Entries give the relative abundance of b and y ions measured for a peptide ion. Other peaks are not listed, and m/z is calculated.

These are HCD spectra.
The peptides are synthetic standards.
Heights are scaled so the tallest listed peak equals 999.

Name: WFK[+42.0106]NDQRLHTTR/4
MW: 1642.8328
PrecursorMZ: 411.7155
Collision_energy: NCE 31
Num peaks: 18
175.119 160 y1
257.640 40 y4 2+
276.167 110 y2
304.510 150 y7 3+
334.155 30 b2
377.214 310 y3
380.867 10 y9 3+
392.233 70 y6 2+
437.569 120 y10 3+
456.262 919 y7 2+
486.592 130 y11 3+
504.261 20 b3
513.776 200 y8 2+
514.273 190 y4
570.797 999 y9 2+
627.357 70 y5
634.320 10 b9 2+
655.850 589 y10 2+

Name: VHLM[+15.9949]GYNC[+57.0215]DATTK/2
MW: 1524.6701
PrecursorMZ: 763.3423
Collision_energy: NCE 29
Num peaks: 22
147.113 90 y1
237.135 999 b2
248.160 140 y2
349.208 90 y3
350.219 460 b3
420.245 130 y4
497.254 100 b4
535.272 30 y5
553.723 30 b9 2+
645.279 60 y11 2+
695.303 50 y6
713.808 390 y12 2+
717.339 60 b6
809.346 80 y7
831.382 30 b7
972.409 30 y8
1029.431 270 y9
1106.439 50 b9
1176.466 240 y10
1177.476 150 b10
1278.524 20 b11
1289.550 370 y11

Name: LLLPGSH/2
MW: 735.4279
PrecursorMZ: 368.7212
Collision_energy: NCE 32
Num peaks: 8
156.077 589 y1
199.095 90 y4 2+
227.175 430 b2
243.109 270 y2
300.130 220 y3
397.183 999 y4
510.267 220 y5
623.351 10 y6

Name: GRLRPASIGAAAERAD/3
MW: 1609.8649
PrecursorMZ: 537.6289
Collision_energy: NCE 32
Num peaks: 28
134.045 183 y1
205.082 183 y2
214.130 117 b2
242.161 366 b4 2+
281.135 33 y5 2+
316.654 100 y6 2+
326.206 67 b6 2+
361.183 233 y3
369.722 283 b7 2+
380.683 50 y8 2+
426.264 150 b8 2+
454.775 133 b9 2+
483.315 83 b4
490.226 233 y4
490.293 200 b10 2+
525.812 583 b11 2+
561.263 533 y5
561.331 516 b12 2+
564.786 50 y12 2+
625.852 799 b13 2+
632.300 649 y6
642.836 50 y13 2+
699.378 483 y14 2+
703.337 250 y7
760.358 999 y8
873.442 133 y9
960.474 100 y10
1128.564 100 y12

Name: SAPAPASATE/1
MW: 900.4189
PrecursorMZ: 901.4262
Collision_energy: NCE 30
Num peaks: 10
249.108 60 y2
256.129 260 b3
327.166 300 b4
407.177 40 y4
424.219 100 b5
495.256 130 b6
575.267 999 y6
646.304 50 y7
653.325 50 b8
743.357 509 y8

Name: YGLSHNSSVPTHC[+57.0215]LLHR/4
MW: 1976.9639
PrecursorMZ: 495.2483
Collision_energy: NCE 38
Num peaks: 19
175.119 519 y1
221.092 120 b2
312.178 220 y2
349.692 50 y5 2+
418.221 529 y6 2+
425.262 260 y3
468.745 120 y7 2+
474.242 60 y12 3+
517.272 470 y8 2+
519.928 90 y13 3+
538.346 400 y4
566.806 30 y9 2+
653.838 60 y11 2+
698.377 999 y5
710.859 50 y12 2+
779.389 20 y13 2+
835.436 360 y6
936.483 200 y7
1033.536 569 y8

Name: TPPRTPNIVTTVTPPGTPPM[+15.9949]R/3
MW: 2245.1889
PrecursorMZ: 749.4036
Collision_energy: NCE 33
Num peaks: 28
175.119 40 y1
199.108 140 b2
382.706 80 b7 2+
386.195 180 y7 2+
434.721 999 y8 2+
439.248 480 b8 2+
452.262 120 b4
485.245 60 y9 2+
488.782 470 b9 2+
516.260 160 y4
539.306 130 b10 2+
553.309 50 b5
589.830 30 b11 2+
639.364 40 b12 2+
674.329 70 y6
689.888 60 b13 2+
764.405 170 b7
771.382 370 y7
868.435 999 y8
877.489 390 b8
969.482 430 y9
976.557 280 b9
1068.551 30 y10
1077.605 140 b10
1178.653 80 b11
1270.646 30 y12
1277.721 30 b12
1378.769 180 b13

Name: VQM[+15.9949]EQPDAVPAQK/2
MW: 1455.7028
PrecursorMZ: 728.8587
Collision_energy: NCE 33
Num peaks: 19
147.113 30 y1
228.134 210 b2
275.171 70 y2
346.208 40 y3
375.170 80 b3
413.227 20 y8 2+
443.261 999 y4
504.212 70 b4
542.330 50 y5
613.367 70 y6
632.271 50 b5
679.324 30 y12 2+
728.394 150 y7
825.446 450 y8
915.388 30 b8
953.505 30 y9
1014.456 20 b9
1082.548 60 y10
1229.583 60 y11

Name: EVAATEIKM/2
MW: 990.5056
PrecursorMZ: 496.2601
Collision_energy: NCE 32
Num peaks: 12
150.058 170 y1
229.118 330 b2
278.153 999 y2
300.155 90 b3
311.167 60 y5 2+
346.686 30 y6 2+
391.237 410 y3
520.280 230 y4
621.328 639 y5
692.365 440 y6
763.402 729 y7
862.470 40 y8

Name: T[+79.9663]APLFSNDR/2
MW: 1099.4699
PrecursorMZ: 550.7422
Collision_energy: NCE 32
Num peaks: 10
175.119 210 y1
253.058 10 b2
404.189 30 y3
424.717 859 y7 2+
460.235 40 y8 2+
491.221 240 y4
638.289 759 y5
751.373 999 y6
848.426 549 y7
919.463 180 y8

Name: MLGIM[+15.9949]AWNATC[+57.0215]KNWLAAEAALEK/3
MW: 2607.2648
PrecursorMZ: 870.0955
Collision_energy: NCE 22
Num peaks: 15
245.132 333 b2
302.153 166 b3
731.393 500 y7
754.346 166 b13 2+
802.430 999 y8
802.909 166 y14 2+
847.386 666 b14 2+
895.449 333 y16 2+
903.928 500 b15 2+
915.515 833 y9
939.447 166 b16 2+
988.488 333 y17 2+
1024.007 333 y18 2+
1097.525 666 y19 2+
1182.577 833 y21 2+